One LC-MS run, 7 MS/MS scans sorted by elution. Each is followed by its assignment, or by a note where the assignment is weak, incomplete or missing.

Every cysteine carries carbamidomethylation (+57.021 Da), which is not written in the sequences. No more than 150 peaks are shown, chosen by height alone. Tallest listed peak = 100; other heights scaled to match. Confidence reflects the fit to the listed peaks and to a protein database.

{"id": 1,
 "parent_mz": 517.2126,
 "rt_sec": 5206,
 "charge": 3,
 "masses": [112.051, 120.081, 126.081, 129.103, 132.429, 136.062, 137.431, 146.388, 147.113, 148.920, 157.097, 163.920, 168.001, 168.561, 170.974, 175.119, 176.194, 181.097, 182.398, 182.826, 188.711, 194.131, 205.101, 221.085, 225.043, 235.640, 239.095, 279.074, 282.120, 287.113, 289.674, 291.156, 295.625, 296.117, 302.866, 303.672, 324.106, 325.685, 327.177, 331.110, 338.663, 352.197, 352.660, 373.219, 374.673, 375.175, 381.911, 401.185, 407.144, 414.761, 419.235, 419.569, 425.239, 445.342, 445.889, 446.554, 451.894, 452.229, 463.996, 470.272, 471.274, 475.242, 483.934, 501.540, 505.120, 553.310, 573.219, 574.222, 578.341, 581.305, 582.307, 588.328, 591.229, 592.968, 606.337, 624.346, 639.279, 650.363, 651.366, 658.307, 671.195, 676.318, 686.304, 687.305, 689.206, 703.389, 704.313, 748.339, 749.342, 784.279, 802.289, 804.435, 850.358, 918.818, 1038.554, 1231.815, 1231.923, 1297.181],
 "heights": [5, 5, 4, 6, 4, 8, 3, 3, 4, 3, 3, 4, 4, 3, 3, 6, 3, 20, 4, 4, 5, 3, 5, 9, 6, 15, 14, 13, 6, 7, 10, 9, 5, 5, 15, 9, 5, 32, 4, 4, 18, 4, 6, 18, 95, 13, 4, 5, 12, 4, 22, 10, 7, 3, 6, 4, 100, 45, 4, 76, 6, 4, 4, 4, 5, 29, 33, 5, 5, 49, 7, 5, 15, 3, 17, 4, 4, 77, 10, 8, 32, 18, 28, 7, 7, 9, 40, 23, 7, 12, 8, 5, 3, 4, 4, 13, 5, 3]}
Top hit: S[Phospho]RT[Phospho]PSLPT[Phospho]PPTR, probability 98%
Monoisotopic mass: 1548.6140 Da
Matched intensity: 45%
Order taken from the database: S1-R2, P4-S5, P7-T8, P10-T11
Fragment annotation: y6++ (374.673), y6-H3PO4 (650.363), y4 (470.272), b6-H3PO4 (704.313), y6-H3PO4++ (325.685), b5-H2O (671.195), y5-H3PO4 (553.310), y6 (748.339), y3 (373.219), b5-H3PO4 (591.229), y4++ (235.640), y6++ M+1 (375.175), int T[Phospho]P (279.074), b6-H2O (784.279), b3-H3PO4 (407.144), y6-H3PO4 M+1 (651.366), b6 (802.289), b5 (689.206), y6 M+1 (749.342), y1 (175.119), y4 M+1 (471.274), b6-H3PO4++ (352.660), b7-H3PO4++ (401.185), b2 (324.106), b3 (505.120)

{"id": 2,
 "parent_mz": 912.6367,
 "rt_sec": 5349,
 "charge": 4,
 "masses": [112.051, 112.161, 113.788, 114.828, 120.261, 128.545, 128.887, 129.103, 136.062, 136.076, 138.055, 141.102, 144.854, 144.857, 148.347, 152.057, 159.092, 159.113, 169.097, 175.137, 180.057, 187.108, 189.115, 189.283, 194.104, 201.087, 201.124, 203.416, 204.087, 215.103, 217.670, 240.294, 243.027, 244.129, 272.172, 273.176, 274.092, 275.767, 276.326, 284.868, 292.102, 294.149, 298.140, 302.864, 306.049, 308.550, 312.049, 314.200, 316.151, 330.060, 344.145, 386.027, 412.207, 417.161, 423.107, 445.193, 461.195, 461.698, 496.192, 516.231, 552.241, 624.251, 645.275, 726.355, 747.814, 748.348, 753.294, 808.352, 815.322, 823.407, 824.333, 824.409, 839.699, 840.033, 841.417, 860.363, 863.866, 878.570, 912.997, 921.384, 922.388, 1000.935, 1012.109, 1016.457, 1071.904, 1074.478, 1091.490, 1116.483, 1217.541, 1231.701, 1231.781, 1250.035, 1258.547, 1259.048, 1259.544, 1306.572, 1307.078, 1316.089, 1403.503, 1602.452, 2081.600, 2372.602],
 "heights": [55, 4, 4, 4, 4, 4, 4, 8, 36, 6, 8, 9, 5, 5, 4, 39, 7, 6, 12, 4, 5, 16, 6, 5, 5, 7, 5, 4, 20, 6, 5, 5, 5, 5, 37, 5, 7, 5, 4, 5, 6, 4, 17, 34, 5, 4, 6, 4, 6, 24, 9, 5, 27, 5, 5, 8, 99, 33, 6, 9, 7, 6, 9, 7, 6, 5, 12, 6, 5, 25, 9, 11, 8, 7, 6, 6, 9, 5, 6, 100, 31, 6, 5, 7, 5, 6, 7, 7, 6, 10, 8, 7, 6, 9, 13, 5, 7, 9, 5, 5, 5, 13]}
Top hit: VSEEAESQQQWDT[Phospho]SKGEQVSQN[Deamidated]GLPAEQGS[Phospho]PR, probability 70%; else VSEEAESQQQWDT[Phospho]SKGEQ[Deamidated]VSQNGLPAEQGS[Phospho]PR, probability 5%; else VSEEAESQQQWDT[Phospho]SKGEQVSQ[Deamidated]NGLPAEQGS[Phospho]PR, probability 5%
Fragment annotation under the best match: y8 (921.384), y8++ (461.195), y2 (272.172), y8++ M+1 (461.698), y8 M+1 (922.388), y8-H3PO4++ (412.207), y8-H3PO4 (823.407), b3-H2O (298.140), b2 (187.108), b23-H3PO4++ M+2 (1259.544), y6 (753.294), b2-H2O (169.097), y8-H3PO4 M+1 (824.409), b5 (516.231), b6 (645.275), y7 (824.333), b23-H3PO4++ M+1 (1259.048), b4 (445.193), int EA (201.087), b10 (1116.483), y7-H3PO4 (726.355), imm. W (159.092), y10 (1091.490), y9-H2O (1016.457), b23-H3PO4++ (1258.547), y4 (496.192), y5 (624.251), a2 (159.113), b8 (860.363), y22-H3PO4++ (1217.541), b3 (316.151), y2 M+1 (273.176), int SEEA (417.161)

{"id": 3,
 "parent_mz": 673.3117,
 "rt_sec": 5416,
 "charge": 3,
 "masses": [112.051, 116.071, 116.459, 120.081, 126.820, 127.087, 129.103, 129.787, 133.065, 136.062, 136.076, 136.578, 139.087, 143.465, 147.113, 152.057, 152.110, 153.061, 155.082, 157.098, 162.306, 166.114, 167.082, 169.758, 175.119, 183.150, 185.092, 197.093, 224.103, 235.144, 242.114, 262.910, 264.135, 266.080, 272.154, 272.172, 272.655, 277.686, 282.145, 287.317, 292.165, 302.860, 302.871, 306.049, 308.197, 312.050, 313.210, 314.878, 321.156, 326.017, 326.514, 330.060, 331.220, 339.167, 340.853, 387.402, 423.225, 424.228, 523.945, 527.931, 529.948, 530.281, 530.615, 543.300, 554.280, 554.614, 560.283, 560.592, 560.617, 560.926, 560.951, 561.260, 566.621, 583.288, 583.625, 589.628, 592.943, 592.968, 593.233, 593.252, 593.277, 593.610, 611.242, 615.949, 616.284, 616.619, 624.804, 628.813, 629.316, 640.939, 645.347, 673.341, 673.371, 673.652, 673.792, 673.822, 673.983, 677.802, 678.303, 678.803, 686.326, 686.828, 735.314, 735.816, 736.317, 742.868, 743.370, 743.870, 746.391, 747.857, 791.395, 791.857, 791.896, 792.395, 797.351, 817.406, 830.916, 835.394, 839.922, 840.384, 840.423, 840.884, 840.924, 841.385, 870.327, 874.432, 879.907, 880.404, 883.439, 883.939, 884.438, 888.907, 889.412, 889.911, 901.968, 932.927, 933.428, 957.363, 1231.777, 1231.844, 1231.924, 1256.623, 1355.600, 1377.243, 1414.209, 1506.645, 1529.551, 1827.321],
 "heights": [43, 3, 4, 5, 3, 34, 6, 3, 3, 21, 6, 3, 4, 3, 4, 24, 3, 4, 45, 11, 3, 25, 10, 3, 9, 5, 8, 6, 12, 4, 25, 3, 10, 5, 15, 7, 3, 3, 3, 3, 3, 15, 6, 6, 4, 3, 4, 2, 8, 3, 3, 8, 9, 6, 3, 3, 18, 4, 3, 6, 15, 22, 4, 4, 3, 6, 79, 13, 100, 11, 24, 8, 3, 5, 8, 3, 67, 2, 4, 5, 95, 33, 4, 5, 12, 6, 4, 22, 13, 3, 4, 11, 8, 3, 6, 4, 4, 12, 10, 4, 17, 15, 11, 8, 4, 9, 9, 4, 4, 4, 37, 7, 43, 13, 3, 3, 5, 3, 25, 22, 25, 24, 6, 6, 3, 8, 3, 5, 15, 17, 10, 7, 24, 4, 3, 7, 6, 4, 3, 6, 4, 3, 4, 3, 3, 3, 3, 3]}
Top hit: GPSPPLN[Deamidated]GNILSCS[Phospho]PDRR, probability 75%
Fragment annotation: y15+++ (592.943), b2 (155.082), y14-H3PO4++ M+1 (791.896), y14-H3PO4++ (791.395), a2 (127.087), y2++ (166.114), y15-H3PO4++ M+1 (840.423), b3 (242.114), y15-H3PO4++ (839.922), y14++ M+1 (840.884), y14++ (840.384), y11-H3PO4++ (628.813), int PPLN[Deamidated] (423.225), y16-H3PO4++ M+1 (883.939), y12-H3PO4++ (686.326), y16-H3PO4++ (883.439), y12-H3PO4++ M+1 (686.828), y4++ (272.154), y11-H3PO4++ M+1 (629.316), y14-H3PO4++ M+2 (792.395), y11++ (677.802), b3-H2O (224.103), y12++ (735.314), int PSP-H2O (264.135), y11++ M+1 (678.303), y16-H3PO4++ M+2 (884.438), y1 (175.119), y2 (331.220), y13-H3PO4++ (742.868), y13-H3PO4++ M+1 (743.370), b4-H2O (321.156), y12++ M+1 (735.816), y15++ (888.907), y13++ (791.857), y14++ M+2 (841.385), y15-H3PO4++ M+2 (840.924), b4 (339.167), y15-NH3++ (880.404), int PPLN[Deamidated] M+1 (424.228), y12++ M+2 (736.317), int PPL (308.197), y4 (543.300), y13-H3PO4++ M+2 (743.870), y11++ M+2 (678.803), y2-H2O (313.210), y7 (957.363), y4++ M+1 (272.655), y15-H2O++ (879.907), int PSP (282.145), y6 (870.327), b9 (835.394), y11-H3PO4 (1256.623)

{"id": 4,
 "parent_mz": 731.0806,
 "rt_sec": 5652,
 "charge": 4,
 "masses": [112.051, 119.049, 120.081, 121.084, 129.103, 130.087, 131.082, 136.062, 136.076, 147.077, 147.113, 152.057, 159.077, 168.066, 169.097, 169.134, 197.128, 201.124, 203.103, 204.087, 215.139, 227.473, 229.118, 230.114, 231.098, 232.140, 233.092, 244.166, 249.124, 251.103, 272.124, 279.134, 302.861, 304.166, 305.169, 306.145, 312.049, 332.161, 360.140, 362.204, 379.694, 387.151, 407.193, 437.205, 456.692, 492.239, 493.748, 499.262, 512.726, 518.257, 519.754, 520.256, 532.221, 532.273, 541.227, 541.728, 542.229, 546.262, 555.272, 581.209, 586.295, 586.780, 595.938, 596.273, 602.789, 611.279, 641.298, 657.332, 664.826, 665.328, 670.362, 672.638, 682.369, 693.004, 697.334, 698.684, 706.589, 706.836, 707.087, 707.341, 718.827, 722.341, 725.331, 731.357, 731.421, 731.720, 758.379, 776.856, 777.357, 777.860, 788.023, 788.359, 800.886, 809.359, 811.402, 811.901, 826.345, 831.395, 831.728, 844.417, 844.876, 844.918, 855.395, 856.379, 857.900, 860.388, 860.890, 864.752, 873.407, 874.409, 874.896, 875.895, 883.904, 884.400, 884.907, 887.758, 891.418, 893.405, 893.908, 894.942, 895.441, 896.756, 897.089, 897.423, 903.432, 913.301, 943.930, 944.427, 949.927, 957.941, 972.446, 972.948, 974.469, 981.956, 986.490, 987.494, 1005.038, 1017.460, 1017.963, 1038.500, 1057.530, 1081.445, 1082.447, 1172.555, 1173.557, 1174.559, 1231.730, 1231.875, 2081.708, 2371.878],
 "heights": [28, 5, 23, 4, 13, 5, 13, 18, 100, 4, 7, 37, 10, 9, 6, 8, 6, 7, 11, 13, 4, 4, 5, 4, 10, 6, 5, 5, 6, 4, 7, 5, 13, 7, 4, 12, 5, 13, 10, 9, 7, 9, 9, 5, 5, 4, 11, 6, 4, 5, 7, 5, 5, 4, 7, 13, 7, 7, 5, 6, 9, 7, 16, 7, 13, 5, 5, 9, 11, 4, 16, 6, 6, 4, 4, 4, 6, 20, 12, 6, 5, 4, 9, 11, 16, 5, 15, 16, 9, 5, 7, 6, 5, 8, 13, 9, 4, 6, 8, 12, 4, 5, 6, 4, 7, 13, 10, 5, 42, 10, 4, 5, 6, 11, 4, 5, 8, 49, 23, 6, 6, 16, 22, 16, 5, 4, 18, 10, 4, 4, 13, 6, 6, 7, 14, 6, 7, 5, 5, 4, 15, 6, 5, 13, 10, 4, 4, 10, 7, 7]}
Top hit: YS[Phospho]VLQQHAEANGVDGVDALDTASHTNK with an M+1 precursor, probability 90%
Monoisotopic mass: 2919.3036 Da
Matched intensity: 29%
Order taken from the database: Y1-V13, G15-V16
Fragment annotation: imm. Y (136.076), y8 (873.407), y10 (1057.530), y7 (758.379), y9 (986.490), y2++ (131.082), y1-H2O (129.103), y11 (1172.555), b3-H3PO4 (332.161), y13++ (664.826), y9++ (493.748), y11 M+1 (1173.557), y8 M+1 (874.409), y3 (362.204), int DGVD (387.151), y5 (586.295), y6 (657.332), y7++ (379.694), int AEA (272.124), y11++ (586.780), y1 (147.113), b9-H3PO4++ (519.754), y9 M+1 (987.494), y8-H2O (855.395), y4 (499.262), b2-H3PO4 (233.092), b9-H3PO4++ M+1 (520.256), y1-NH3 (130.087), b10-H3PO4++ (555.272), y8++ (437.205), y8-NH3 (856.379), y14++ (722.341), y13++ M+1 (665.328), b9-H3PO4 (1038.500), y11 M+2 (1174.559)

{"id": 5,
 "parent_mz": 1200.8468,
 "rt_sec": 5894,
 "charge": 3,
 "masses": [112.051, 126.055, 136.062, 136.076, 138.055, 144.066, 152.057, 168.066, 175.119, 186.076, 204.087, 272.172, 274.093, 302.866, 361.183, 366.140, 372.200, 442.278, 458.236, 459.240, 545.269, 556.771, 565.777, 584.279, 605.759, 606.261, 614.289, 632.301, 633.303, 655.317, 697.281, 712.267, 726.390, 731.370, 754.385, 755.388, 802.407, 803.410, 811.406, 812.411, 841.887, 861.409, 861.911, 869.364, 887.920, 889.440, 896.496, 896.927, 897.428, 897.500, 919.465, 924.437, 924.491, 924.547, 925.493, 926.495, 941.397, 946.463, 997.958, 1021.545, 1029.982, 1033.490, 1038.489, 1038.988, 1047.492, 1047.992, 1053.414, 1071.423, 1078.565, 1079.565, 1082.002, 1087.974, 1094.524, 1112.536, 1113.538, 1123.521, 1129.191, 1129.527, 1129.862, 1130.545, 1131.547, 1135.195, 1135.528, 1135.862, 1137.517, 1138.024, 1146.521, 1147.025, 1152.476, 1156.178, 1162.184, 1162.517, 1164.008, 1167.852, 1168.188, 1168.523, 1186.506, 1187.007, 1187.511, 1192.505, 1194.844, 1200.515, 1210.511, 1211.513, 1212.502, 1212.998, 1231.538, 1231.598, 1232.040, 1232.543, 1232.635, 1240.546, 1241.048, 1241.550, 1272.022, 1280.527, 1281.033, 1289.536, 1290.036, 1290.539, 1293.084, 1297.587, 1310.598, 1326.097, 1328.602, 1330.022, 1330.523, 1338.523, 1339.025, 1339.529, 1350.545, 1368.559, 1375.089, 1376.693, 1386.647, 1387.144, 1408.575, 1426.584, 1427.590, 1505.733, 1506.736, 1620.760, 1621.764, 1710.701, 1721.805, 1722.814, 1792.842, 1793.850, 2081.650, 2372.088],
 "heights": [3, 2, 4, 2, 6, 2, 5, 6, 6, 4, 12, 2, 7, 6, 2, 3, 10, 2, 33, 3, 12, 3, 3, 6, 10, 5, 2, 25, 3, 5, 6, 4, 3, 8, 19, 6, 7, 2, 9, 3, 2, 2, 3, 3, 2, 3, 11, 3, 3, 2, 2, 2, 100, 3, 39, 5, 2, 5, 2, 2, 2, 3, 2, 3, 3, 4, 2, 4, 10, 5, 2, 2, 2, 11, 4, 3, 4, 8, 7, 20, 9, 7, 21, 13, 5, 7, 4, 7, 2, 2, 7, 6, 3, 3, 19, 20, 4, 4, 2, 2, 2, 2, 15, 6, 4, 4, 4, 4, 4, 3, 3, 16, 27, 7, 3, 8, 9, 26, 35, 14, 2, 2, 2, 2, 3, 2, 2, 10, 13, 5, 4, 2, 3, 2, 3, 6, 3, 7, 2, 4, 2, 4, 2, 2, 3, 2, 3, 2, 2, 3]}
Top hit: SAGRPDAVGLPGPGGSEDTAS[Phospho]DVSEPS[Phospho]GSAVSSPGER with an M+1 precursor, probability 75%; else SAGRPDAVGLPGPGGSEDTASDVS[Phospho]EPS[Phospho]GSAVSSPGER with an M+1 precursor, probability 20%; else SAGRPDAVGLPGPGGSEDTAS[Phospho]DVS[Phospho]EPSGSAVSSPGER with an M+1 precursor, probability 5%
These differ only in where the modification sits.
Fragment annotation under the best match: b10 (924.491), b10 M+1 (925.493), y27-H3PO4++ M+1 (1290.036), y4 (458.236), y27-H3PO4++ (1289.536), y6 (632.301), precursor-H3PO4+++ M+2 (1168.523), precursor-H3PO4+++ M+1 (1168.188), b8 (754.385), y12 (1210.511), y27-H3PO4++ M+2 (1290.539), y27++ M+1 (1339.025), y5 (545.269), y12-H3PO4 (1112.536), a10 (896.496), y12++ (605.759), y27++ (1338.523), b12 (1078.565), b4 (372.200), b9 (811.406), y7 (731.370), y14 (1426.584), y8 (802.407), b25-H3PO4++ M+1 (1147.025), y1 (175.119), b8 M+1 (755.388), b6 (584.279), y12 M+1 (1211.513), y27++ M+2 (1339.529), y10 (946.463), b12 M+1 (1079.565), b10 M+2 (926.495), y12++ M+1 (606.261), b7 (655.317), b25-H2O++ (1186.506), b17 (1505.733), y12-H3PO4 M+1 (1113.538), b25-H3PO4++ (1146.521), b18 (1620.760), b25-H2O++ M+1 (1187.007), b20++ (896.927), y6 M+1 (633.303), b23-H3PO4++ M+1 (1038.988), b20++ M+1 (897.428), y4 M+1 (459.240), precursor-H3PO4+++ (1167.852), b20 (1792.842), y12-H3PO4++ (556.771), b19++ M+1 (861.911), y14-H3PO4 (1328.602), b9 M+1 (812.411), b19 (1721.805), b14 (1232.635), a8 (726.390), y9 (889.440), y14-H2O (1408.575), b25-H2O++ M+2 (1187.511), b17 M+1 (1506.736), precursor+++ (1200.515), b16 (1376.693), y12-H2O (1192.505), a10 M+1 (897.500), y6-H2O (614.289), y19-H3PO4++ (941.397), b20 M+1 (1793.850), b23-H3PO4++ (1038.489), b19 M+1 (1722.814), y8 M+1 (803.410), b24-H3PO4++ (1082.002), b18 M+1 (1621.764), b19++ (861.409), y14 M+1 (1427.590), precursor-NH3+++ (1194.844), b11 (1021.545), b20-H2O++ (887.920), y3 (361.183)

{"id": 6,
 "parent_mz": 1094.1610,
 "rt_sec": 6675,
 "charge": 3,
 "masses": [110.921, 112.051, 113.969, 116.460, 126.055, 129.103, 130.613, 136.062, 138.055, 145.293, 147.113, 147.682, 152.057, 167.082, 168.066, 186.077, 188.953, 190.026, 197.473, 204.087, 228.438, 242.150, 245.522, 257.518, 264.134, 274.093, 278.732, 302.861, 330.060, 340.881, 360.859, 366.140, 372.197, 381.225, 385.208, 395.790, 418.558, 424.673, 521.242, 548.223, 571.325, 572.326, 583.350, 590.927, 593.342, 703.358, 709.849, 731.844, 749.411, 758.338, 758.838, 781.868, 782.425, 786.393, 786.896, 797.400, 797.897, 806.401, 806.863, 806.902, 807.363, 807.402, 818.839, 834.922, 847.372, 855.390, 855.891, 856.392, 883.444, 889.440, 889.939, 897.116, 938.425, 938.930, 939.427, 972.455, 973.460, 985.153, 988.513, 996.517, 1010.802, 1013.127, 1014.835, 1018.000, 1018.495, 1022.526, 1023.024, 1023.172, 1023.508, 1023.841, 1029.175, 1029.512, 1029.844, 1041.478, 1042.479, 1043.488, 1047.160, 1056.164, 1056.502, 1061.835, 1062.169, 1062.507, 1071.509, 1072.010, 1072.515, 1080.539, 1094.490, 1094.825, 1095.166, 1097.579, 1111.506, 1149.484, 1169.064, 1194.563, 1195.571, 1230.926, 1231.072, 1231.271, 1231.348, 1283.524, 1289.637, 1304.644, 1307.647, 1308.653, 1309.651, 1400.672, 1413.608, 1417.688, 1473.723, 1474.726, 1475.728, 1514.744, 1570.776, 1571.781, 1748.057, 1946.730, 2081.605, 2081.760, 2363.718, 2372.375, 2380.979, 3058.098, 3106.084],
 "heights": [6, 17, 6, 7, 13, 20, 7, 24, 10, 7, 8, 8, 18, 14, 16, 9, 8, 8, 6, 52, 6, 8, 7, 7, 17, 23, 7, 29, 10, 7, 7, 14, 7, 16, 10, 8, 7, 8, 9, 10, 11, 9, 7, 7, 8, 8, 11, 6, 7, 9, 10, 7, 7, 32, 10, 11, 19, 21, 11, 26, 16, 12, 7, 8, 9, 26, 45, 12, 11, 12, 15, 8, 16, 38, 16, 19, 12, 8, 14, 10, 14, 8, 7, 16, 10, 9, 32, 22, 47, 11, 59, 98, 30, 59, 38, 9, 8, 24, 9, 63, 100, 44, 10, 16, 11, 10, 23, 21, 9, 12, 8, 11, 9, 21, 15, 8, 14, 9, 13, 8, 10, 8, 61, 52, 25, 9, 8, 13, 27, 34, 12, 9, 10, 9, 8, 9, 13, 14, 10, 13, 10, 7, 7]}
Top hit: VKEVHDELEDLPS[Phospho]PPPPLS[Phospho]PPPTTS[Phospho]PHK, probability 85%
Monoisotopic mass: 3279.4543 Da
Matched intensity: 31%
Order taken from the database: V1-H5, D6-D10, P12-S13, P16-S19, P22-T24, P26-H27
Fragment annotation: b11 (1307.647), y9 (1041.478), b11 M+1 (1308.653), y15++ M+1 (855.891), y9 M+1 (1042.479), b13-H3PO4 M+1 (1474.726), b13-H3PO4 (1473.723), y15++ (855.390), y15-H3PO4++ M+1 (806.902), b11 M+2 (1309.651), y15-H3PO4++ (806.401), b10 (1194.563), y1-H2O (129.103), y3 (381.225), b19-H3PO4++ M+1 (1072.010), y17-H3PO4++ (938.425), y14++ M+1 (807.363), b10 M+1 (1195.571), y13-H3PO4 (1417.688), y15++ M+2 (856.392), y15-H3PO4++ M+2 (807.402), b13-H3PO4 M+2 (1475.728), b19-H3PO4++ M+2 (1072.515), y14++ (806.863), b11-H2O (1289.637), y13++ M+1 (758.838), y4 (548.223), b14-H3PO4 (1570.776), b19-H3PO4++ (1071.509), y7 (847.372), y9 M+2 (1043.488), y14-H3PO4 (1514.744), b14-H3PO4 M+1 (1571.781), y9++ (521.242), y13++ (758.338), y1 (147.113), b5 (593.342)

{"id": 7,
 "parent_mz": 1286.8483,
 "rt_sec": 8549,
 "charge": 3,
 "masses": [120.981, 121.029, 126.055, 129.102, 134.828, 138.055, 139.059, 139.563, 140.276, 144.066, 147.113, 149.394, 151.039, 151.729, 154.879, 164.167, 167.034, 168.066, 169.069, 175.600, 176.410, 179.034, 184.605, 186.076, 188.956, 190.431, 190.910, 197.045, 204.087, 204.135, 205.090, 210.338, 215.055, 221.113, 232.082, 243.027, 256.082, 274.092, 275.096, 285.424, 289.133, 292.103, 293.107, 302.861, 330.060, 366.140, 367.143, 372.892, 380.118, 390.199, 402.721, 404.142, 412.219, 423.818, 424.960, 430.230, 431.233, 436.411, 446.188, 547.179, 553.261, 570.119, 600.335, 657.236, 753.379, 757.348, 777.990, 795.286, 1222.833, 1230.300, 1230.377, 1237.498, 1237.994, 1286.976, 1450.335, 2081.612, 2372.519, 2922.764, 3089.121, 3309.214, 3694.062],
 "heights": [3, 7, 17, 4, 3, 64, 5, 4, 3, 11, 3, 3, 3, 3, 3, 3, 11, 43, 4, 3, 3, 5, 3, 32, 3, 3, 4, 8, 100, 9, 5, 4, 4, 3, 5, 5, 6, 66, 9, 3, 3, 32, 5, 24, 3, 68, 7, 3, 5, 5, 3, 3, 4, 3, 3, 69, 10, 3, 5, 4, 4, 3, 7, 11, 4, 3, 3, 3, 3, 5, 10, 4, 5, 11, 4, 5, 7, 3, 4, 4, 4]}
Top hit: SSGDVLET[Phospho]FNFLENADDSDEDEEN[Deamidated]DM[Oxidation]IEGIPEGK with an M+1 precursor, probability 25%; else SSGDVLET[Phospho]FN[Deamidated]FLENADDSDEDEENDM[Oxidation]IEGIPEGK with an M+1 precursor, probability 15%; else SSGDVLET[Phospho]FNFLEN[Deamidated]ADDSDEDEENDM[Oxidation]IEGIPEGK with an M+1 precursor, probability 15%
Fragment annotation under the best match: y4 (430.230), y4 M+1 (431.233), y2 (204.135), y6 (600.335), b5 (446.188), y4-H2O (412.219), y1-H2O (129.102), y1 (147.113)

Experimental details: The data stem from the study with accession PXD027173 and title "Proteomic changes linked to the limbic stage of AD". Organism(s): Homo sapiens. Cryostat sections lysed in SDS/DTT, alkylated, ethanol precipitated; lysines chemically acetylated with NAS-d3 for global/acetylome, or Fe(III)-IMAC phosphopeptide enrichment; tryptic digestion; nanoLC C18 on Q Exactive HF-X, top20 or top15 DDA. Conditions of this sample: material: brain tissue, entorhinal cortex; clinical group: Alzheimer's disease (Braak stage III-IV); extract: Fe(III)-IMAC phosphopeptide enrichment. Digestion enzyme: trypsin. The fragmentation method was HCD.